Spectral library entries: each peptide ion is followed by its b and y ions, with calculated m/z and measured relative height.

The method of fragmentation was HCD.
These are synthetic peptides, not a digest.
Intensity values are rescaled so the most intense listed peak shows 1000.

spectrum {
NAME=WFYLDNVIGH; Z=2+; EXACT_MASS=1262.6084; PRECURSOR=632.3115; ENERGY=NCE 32
m/z: 156.077 Int.: 580 [y1]
m/z: 213.098 Int.: 1000 [y2]
m/z: 326.182 Int.: 750 [y3]
m/z: 334.155 Int.: 670 [b2]
m/z: 425.251 Int.: 130 [y4]
m/z: 465.738 Int.: 10 [y8++]
m/z: 497.218 Int.: 140 [b3]
m/z: 539.294 Int.: 230 [y5]
m/z: 610.302 Int.: 30 [b4]
m/z: 654.321 Int.: 360 [y6]
m/z: 767.405 Int.: 380 [y7]
m/z: 930.468 Int.: 690 [y8]
m/z: 1077.536 Int.: 210 [y9]
}

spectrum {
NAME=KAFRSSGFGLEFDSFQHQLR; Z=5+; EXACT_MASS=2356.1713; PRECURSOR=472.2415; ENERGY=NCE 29
m/z: 175.119 Int.: 170 [y1]
m/z: 277.164 Int.: 40 [y4++]
m/z: 288.203 Int.: 150 [y2]
m/z: 367.701 Int.: 70 [b7++]
m/z: 414.727 Int.: 150 [y6++]
m/z: 416.262 Int.: 260 [y3]
m/z: 441.235 Int.: 140 [b8++]
m/z: 458.243 Int.: 520 [y7++]
m/z: 469.746 Int.: 1000 [b9++]
m/z: 515.757 Int.: 700 [y8++]
m/z: 526.288 Int.: 690 [b10++]
m/z: 553.320 Int.: 600 [y4]
m/z: 589.291 Int.: 650 [y9++]
m/z: 590.809 Int.: 320 [b11++]
m/z: 653.812 Int.: 190 [y10++]
m/z: 681.379 Int.: 370 [y5]
m/z: 828.448 Int.: 150 [y6]
m/z: 915.480 Int.: 100 [y7]
m/z: 938.484 Int.: 330 [b9]
m/z: 1030.506 Int.: 50 [y8]
}

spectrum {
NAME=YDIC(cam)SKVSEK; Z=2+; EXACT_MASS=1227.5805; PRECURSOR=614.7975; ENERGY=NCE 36
m/z: 147.113 Int.: 918 [y1]
m/z: 276.155 Int.: 66 [y2]
m/z: 279.098 Int.: 935 [b2]
m/z: 363.187 Int.: 508 [y3]
m/z: 392.182 Int.: 82 [b3]
m/z: 419.210 Int.: 312 [y7++]
m/z: 462.256 Int.: 279 [y4]
m/z: 475.752 Int.: 229 [y8++]
m/z: 533.266 Int.: 82 [y9++]
m/z: 590.351 Int.: 213 [y5]
m/z: 677.383 Int.: 623 [y6]
m/z: 837.413 Int.: 1000 [y7]
m/z: 950.498 Int.: 377 [y8]
m/z: 1065.525 Int.: 262 [y9]
}

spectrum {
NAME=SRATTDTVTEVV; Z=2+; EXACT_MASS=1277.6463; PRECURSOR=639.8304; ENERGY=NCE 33
m/z: 217.155 Int.: 260 [y2]
m/z: 367.177 Int.: 110 [b7++]
m/z: 416.712 Int.: 110 [b8++]
m/z: 467.235 Int.: 220 [b9++]
m/z: 517.273 Int.: 60 [b5]
m/z: 531.757 Int.: 70 [b10++]
m/z: 581.291 Int.: 40 [b11++]
m/z: 632.300 Int.: 170 [b6]
m/z: 733.348 Int.: 350 [b7]
m/z: 832.416 Int.: 450 [b8]
m/z: 933.464 Int.: 200 [b9]
m/z: 1035.520 Int.: 40 [y10]
m/z: 1062.506 Int.: 1000 [b10]
m/z: 1161.575 Int.: 70 [b11]
}

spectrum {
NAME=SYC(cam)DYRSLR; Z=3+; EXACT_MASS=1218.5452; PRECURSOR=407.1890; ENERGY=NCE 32
m/z: 175.119 Int.: 170 [y1]
m/z: 251.103 Int.: 50 [b2]
m/z: 266.172 Int.: 10 [y4++]
m/z: 288.203 Int.: 20 [y2]
m/z: 347.703 Int.: 1000 [y5++]
m/z: 375.235 Int.: 100 [y3]
m/z: 405.217 Int.: 90 [y6++]
m/z: 485.232 Int.: 910 [y7++]
m/z: 566.764 Int.: 220 [y8++]
}

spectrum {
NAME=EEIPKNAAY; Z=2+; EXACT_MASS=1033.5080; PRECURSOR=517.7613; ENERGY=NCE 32
m/z: 182.081 Int.: 750 [y1]
m/z: 253.118 Int.: 120 [y2]
m/z: 259.092 Int.: 870 [b2]
m/z: 332.177 Int.: 190 [y6++]
m/z: 372.177 Int.: 40 [b3]
m/z: 388.719 Int.: 10 [y7++]
m/z: 438.198 Int.: 30 [y4]
m/z: 566.293 Int.: 130 [y5]
m/z: 663.346 Int.: 1000 [y6]
m/z: 711.367 Int.: 20 [b6]
m/z: 776.430 Int.: 140 [y7]
m/z: 782.404 Int.: 70 [b7]
m/z: 853.441 Int.: 40 [b8]
}

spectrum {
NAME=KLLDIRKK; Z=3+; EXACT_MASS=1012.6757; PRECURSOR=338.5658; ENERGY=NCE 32
m/z: 216.158 Int.: 80 [y3++]
m/z: 242.186 Int.: 50 [b2]
m/z: 272.700 Int.: 410 [y4++]
m/z: 330.214 Int.: 150 [y5++]
m/z: 355.270 Int.: 20 [b3]
m/z: 386.756 Int.: 260 [y6++]
m/z: 431.309 Int.: 1000 [y3]
m/z: 443.298 Int.: 90 [y7++]
m/z: 470.297 Int.: 90 [b4]
m/z: 544.393 Int.: 320 [y4]
m/z: 659.420 Int.: 610 [y5]
m/z: 772.504 Int.: 180 [y6]
}

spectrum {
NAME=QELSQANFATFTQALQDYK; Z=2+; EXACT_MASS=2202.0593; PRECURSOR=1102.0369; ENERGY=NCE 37
m/z: 147.113 Int.: 330 [y1]
m/z: 258.108 Int.: 980 [b2]
m/z: 310.176 Int.: 1000 [y2]
m/z: 371.193 Int.: 550 [b3]
m/z: 425.203 Int.: 410 [y3]
m/z: 458.225 Int.: 110 [b4]
m/z: 553.262 Int.: 520 [y4]
m/z: 657.320 Int.: 130 [b6]
m/z: 666.346 Int.: 610 [y5]
m/z: 737.383 Int.: 570 [y6]
m/z: 865.441 Int.: 140 [y7]
m/z: 966.489 Int.: 320 [y8]
m/z: 1113.557 Int.: 180 [y9]
m/z: 1214.605 Int.: 260 [y10]
m/z: 1285.642 Int.: 230 [y11]
m/z: 1432.711 Int.: 110 [y12]
m/z: 1546.754 Int.: 60 [y13]
m/z: 1617.791 Int.: 60 [y14]
}

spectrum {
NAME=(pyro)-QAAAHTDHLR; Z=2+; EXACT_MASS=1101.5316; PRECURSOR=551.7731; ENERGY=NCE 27
m/z: 175.119 Int.: 330 [y1]
m/z: 183.076 Int.: 20 [b2]
m/z: 254.114 Int.: 130 [b3]
m/z: 288.203 Int.: 110 [y2]
m/z: 325.151 Int.: 50 [b4]
m/z: 389.701 Int.: 960 [y6++]
m/z: 425.262 Int.: 690 [y3]
m/z: 460.738 Int.: 210 [y8++]
m/z: 462.210 Int.: 550 [b5]
m/z: 540.289 Int.: 340 [y4]
m/z: 563.257 Int.: 180 [b6]
m/z: 641.337 Int.: 1000 [y5]
m/z: 678.284 Int.: 470 [b7]
m/z: 778.395 Int.: 370 [y6]
m/z: 815.343 Int.: 130 [b8]
m/z: 849.433 Int.: 40 [y7]
m/z: 928.427 Int.: 120 [b9]
}

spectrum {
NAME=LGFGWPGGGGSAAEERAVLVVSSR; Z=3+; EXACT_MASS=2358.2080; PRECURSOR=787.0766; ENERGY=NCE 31
m/z: 175.119 Int.: 20 [y1]
m/z: 375.203 Int.: 30 [b4]
m/z: 558.330 Int.: 20 [y10++]
m/z: 561.282 Int.: 40 [b5]
m/z: 794.426 Int.: 10 [y16++]
m/z: 822.937 Int.: 40 [y17++]
m/z: 851.448 Int.: 100 [y18++]
m/z: 899.974 Int.: 1000 [y19++]
m/z: 993.014 Int.: 20 [y20++]
m/z: 1021.524 Int.: 40 [y21++]
}

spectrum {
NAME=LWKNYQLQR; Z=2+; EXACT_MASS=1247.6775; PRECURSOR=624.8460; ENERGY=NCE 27
m/z: 175.119 Int.: 150 [y1]
m/z: 300.171 Int.: 440 [b2]
m/z: 303.178 Int.: 80 [y2]
m/z: 416.262 Int.: 90 [y3]
m/z: 475.264 Int.: 1000 [y7++]
m/z: 542.309 Int.: 150 [b4]
m/z: 544.320 Int.: 180 [y4]
m/z: 568.304 Int.: 640 [y8++]
m/z: 705.372 Int.: 50 [b5]
m/z: 707.383 Int.: 290 [y5]
m/z: 821.426 Int.: 990 [y6]
m/z: 949.521 Int.: 740 [y7]
}